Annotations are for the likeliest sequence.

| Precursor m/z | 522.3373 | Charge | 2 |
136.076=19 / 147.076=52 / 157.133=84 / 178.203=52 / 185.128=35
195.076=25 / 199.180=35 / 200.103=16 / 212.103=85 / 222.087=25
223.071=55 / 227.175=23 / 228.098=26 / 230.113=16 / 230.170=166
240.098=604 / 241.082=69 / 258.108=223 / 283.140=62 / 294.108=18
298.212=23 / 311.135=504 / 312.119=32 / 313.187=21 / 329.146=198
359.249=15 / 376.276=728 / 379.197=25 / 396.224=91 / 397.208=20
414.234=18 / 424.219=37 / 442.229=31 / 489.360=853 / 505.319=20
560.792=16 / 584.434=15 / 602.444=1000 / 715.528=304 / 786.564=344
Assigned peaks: y1 +K(tmt) at 376.276; y2 +L at 489.360; y3 +L at 602.444; y4 +I at 715.528; y5 +A at 786.564; b2 +EQ at 258.108; b3 +A at 329.146; b4 +I at 442.229; y1-NH3 at 359.249; y3-H2O at 584.434; b2-H2O at 240.098; b2-NH3 at 241.082; b3-H2O at 311.135; b3-NH3 at 312.119; b4-H2O at 424.219; a2 at 230.113; a4 at 414.234; internal AI-CO at 157.133; internal AI at 185.128; internal IL-CO at 199.180; internal QA at 200.103; internal IL at 227.175; internal AIL at 298.212; internal QAI at 313.187; intact tag at 230.170
Sequence: EQAILLK(tmt)
Confidence in the match: 50%
Close rivals: EQALLIK(tmt) (confidence 50%)
Observed mass: 1042.660 Da

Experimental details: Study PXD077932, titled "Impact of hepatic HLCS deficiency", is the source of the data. The sample derives from Mus musculus. Conditions of this sample: run type: fraction series; material: liver; genotype: Hlcs floxed; time: 24 h fasted; tmt mix: eGFP-injected control and iCre-injected Hlcs liver knockout; fraction: 17. The peptides come from proteins digested with trypsin. Instrument and fragmentation method: Orbitrap Fusion Lumos, HCD.